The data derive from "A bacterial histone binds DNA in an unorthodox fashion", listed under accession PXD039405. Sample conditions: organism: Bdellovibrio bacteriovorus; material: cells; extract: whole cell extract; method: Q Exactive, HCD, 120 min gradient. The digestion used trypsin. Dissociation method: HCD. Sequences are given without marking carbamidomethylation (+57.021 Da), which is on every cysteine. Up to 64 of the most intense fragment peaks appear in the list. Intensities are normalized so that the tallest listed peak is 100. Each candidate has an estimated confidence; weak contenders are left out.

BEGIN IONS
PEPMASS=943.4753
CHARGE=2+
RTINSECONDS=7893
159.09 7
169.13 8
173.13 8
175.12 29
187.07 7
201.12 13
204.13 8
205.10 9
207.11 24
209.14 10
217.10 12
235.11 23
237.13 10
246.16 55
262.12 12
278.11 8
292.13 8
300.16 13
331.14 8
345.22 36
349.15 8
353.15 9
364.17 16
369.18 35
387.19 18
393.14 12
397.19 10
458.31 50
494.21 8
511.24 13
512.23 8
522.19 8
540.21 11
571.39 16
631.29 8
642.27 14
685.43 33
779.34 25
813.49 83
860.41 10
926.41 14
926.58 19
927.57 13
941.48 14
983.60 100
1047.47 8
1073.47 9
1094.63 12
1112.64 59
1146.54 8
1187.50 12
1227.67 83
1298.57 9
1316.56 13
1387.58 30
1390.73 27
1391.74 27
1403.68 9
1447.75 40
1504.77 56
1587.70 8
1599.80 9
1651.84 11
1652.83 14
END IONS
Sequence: FSFGGYDEGIQNILVAR (99%)
Molecular formula: C86H128N22O26 | Mass error: -0.5 ppm
Fragment ions:
| m/z | ion |
|---|---|
| 983.60 | y9+ |
| 813.49 | y7+ |
| 1227.67 | y11+ |
| 1112.64 | y10+ |
| 1504.77 | y14+ |
| 246.16 | y2+ |
| 458.31 | y4+ |
| 1447.75 | y13+ |
| 345.22 | y3+ |
| 685.43 | y6+ |
| 175.12 | y1+ |
| 1391.74 | y12+ 13C |
| 1390.73 | y12+ |
| 207.11 | a2+ |
| 235.11 | b2+ |
| 926.58 | y8+ |
| 571.39 | y5+ |
| 364.17 | b3-H2O+ |
| 1094.63 | y10-H2O+ |
| 393.14 | int. GGYD |
| 217.10 | b2-H2O+ |
| 262.12 | int. FGG |
| 1651.84 | y15+ |
| 205.10 | int. FG |
| 278.11 | int. GGY |
| 349.15 | int. SFGG |
| 292.13 | int. SFG |
Another precursor seems to contribute: ADLSIAENFFHMCFGK (2+), giving b2+ 187.07, y2+ 204.13, b3+ 300.16, b4+ 387.19, y5+ 642.27, y6+ 779.34, y7+ 926.41, y8+ 1073.47, y10+ 1316.56, y13+ 1587.70